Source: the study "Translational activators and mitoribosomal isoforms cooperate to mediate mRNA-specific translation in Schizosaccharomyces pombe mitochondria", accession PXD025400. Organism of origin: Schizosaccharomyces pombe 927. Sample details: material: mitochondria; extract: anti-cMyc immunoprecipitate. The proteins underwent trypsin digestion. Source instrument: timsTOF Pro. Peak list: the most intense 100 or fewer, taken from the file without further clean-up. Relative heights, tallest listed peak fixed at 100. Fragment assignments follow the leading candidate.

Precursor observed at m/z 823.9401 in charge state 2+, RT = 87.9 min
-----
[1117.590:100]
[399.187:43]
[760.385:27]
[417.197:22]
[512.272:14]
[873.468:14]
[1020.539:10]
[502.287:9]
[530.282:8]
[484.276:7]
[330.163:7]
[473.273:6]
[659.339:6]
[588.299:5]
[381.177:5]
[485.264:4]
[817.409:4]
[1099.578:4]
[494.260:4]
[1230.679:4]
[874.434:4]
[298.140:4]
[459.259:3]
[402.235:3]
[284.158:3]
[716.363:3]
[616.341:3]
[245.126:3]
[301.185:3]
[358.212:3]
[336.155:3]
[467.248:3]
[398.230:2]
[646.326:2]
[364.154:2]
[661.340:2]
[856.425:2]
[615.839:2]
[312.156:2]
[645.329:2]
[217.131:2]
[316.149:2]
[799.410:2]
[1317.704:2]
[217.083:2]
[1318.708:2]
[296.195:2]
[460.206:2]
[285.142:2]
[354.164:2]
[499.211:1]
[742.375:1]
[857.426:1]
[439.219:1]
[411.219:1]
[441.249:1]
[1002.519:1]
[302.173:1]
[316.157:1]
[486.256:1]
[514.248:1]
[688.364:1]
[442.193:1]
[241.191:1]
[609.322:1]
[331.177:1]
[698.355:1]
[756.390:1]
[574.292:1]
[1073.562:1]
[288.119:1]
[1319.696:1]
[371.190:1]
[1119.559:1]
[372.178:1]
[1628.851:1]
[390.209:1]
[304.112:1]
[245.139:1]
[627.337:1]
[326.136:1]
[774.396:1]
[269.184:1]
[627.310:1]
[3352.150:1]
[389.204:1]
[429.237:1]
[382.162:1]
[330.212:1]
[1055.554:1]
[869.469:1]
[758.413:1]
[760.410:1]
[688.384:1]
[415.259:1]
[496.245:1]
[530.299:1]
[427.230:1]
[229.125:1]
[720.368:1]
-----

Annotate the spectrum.
1117.590 y11 | 399.187 b4-H2O | 760.385 y8 | 417.197 b4 | 512.272 b5-H2O | 873.468 y9 | 1020.539 y10 | 502.287 a5 | 530.282 b5 | 330.163 b3 | 473.273 y5 | 659.339 y7 | 588.299 y6 | 1099.578 y11-H2O | 1230.679 y12 | 298.140 DIS-H2O internal | 459.259 PFIT internal | 402.235 y4 | 284.158 y3-NH3 | 616.341 y12++ isotope | 301.185 y3 | 358.212 LPF internal | 615.839 y12++ | 312.156 b3-H2O | 645.329 PFITAD internal | 316.149 DIS internal | 1317.704 y13 | 217.083 b2 | 1318.708 y13 isotope | 742.375 y8-H2O | 1002.519 y10-H2O | 302.173 a3 | 609.322 b6-H2O | 756.390 b7-H2O | 288.119 TAD internal | 372.178 y8-NH3++ | 627.337 b6 | 774.396 b7 | 389.204 a4 | 429.237 DISL internal | 869.469 b8-H2O | 530.299 PFITA internal

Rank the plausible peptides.
TDISLPFITADATGPK
Reliability: 0.99
Other contenders: none close

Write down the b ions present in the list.
b2, b3, b4, b5, b6 and b7.

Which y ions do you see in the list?
y3, y4, y5, y6, y7, y8, y9, y10, y11, y12 and y13.